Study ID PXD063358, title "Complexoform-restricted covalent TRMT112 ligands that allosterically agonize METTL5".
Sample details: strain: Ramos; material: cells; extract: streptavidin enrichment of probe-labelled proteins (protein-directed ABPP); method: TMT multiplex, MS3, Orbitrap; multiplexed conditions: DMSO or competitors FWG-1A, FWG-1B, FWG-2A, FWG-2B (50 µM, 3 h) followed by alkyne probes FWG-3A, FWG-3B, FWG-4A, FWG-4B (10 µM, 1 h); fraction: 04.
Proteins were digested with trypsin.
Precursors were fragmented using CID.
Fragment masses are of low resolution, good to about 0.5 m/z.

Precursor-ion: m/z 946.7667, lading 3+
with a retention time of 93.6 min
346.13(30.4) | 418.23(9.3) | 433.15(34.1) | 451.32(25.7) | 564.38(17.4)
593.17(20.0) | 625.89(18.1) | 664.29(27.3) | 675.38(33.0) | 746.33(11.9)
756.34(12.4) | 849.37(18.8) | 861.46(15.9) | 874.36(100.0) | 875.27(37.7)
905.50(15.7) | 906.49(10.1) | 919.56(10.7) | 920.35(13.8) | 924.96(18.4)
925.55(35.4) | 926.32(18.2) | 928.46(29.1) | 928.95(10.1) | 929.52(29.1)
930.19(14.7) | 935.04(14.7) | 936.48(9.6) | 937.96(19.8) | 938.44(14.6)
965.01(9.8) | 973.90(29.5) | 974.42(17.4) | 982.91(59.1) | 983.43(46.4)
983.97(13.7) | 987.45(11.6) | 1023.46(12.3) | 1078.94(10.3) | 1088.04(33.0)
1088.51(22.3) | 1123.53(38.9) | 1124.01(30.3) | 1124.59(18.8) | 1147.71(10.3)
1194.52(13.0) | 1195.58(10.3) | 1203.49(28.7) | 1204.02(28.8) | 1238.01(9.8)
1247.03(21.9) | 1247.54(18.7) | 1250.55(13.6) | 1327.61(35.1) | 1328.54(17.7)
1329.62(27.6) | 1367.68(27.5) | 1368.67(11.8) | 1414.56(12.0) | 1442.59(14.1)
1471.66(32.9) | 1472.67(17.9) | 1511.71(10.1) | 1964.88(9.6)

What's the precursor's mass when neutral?
2837.278 Da, i.e. (m/z − 1.00728) × 3.

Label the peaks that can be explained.
| m/z | ion |
|---|---|
| 346.13 | y3 +PDD |
| 433.15 | y4 +S |
| 593.17 | y5 +C[+57.0215] |
| 664.29 | y6 +A |
| 874.36 | y8 +PL |
| 987.45 | y9 +L |
| 1327.61 | y12 +PDQ |
| 1414.56 | y13 +S |
| 1471.66 | y14 +G |
| 849.37 | b6 |
| 936.48 | b7 +S |
| 1023.46 | b8 +S |
| 1367.68 | b12 |
| 1511.71 | b14 +GS |
| 756.34 | b14++ |
| 1964.88 | b18 |
| 982.91 | b18++ |
| 1088.04 | b20++ +PL |
| 1123.53 | b21++ +A |
| 1204.02 | b22++ +C[+57.0215] |
| 1247.03 | b23++ +S |
| 1250.55 | b11-H2O |
| 973.90 | b18-H2O++ |
| 1194.52 | b22-H2O++ |
| 1238.01 | b23-H2O++ |
| 875.27 | y8 iso1 |
| 1328.54 | y12 iso1 |
| 1368.67 | b12 iso1 |
| 1472.67 | y14 iso1 |

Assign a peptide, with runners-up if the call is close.
[+304.2071]-DLGDGSSSTGSVGSPDQLPLAC[+57.0215]SPDD
Posterior probability: 99%

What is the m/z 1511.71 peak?
The signal at m/z 1511.71 corresponds to b14, namely the first 14 residues (DLGDGSSSTGSVGS), charge 1+.

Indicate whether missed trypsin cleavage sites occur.
No, none.